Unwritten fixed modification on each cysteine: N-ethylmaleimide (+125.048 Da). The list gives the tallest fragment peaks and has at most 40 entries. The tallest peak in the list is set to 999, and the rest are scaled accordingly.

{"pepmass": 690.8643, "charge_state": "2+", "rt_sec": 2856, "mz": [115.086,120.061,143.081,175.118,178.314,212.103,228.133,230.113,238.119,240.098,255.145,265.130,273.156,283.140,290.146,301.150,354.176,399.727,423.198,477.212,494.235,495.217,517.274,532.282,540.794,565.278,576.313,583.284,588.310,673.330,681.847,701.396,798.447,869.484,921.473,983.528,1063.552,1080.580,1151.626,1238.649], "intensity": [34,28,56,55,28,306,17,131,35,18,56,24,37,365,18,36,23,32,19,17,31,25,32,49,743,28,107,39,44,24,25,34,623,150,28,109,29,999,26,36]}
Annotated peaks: 115.086 -> a2, 143.081 -> b2, 175.118 -> y1, 212.103 -> b3-H2O, 228.133 -> internal NL, 230.113 -> b3, 273.156 -> a4, 283.140 -> b4-H2O, 290.146 -> y2, 301.150 -> b4, 354.176 -> internal APNA, 399.727 -> y7^2, 494.235 -> b6-H2O, 495.217 -> b6-NH3, 517.274 -> y4, 532.282 -> y10-NH3^2, 540.794 -> y10^2, 565.278 -> b7-H2O, 576.313 -> y11^2, 583.284 -> b7, 588.310 -> y5, 701.396 -> y6, 798.447 -> y7, 869.484 -> y8, 983.528 -> y9, 1063.552 -> y10-NH3, 1080.580 -> y10, 1151.626 -> y11, 1238.649 -> y12
Proposed peptides:
1. AASAPNAPLANLDR	almost certain
PTMs: none; Elemental formula: C58H97N19O20; Calculated monoisotopic mass: 1379.7157 Da; Precursor error: -1.2 ppm; Share of listed intensity explained: 93%; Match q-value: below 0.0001; Precursor neutral mass: 1379.714 Da; Order not shown by the fragments: N11-L12

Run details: The study's record names Yarrowia lipolytica and Rhodotorula toruloides. Experimental condition: strain: IFO0880; material: cells; method: label-free data-dependent acquisition, Orbitrap Fusion Lumos. Proteins were cut into peptides with trypsin. Fragmentation: HCD.